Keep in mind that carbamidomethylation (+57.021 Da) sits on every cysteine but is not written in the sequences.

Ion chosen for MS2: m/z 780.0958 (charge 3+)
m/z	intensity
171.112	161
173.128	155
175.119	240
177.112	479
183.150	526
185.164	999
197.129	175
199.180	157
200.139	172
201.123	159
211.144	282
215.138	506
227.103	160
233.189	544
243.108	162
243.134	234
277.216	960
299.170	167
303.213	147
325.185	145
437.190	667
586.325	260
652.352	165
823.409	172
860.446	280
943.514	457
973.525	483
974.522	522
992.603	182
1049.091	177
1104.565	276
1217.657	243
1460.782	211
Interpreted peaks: 175.119 = y1 +R, 303.213 = y2 +K, 860.446 = y7, 973.525 = y8 +L, 1104.565 = y9 +M, 1217.657 = y10 +L, 943.514 = y16++, 243.108 = b3 +GAN, 325.185 = int. NPL, 974.522 = y8 isotope
Peptide call: GANPLAIELLELMLELDAEKR
P(correct): 0.90
Share of listed intensity explained: 28%
Bonds covered: 8 of 20
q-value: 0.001
Residues whose order the peaks leave open: G1-N3, P4-L5, A6-E11, E15-E19

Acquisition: Taxonomy: Nasonia vitripennis. Digest: trypsin. The instrument was Q Exactive HF.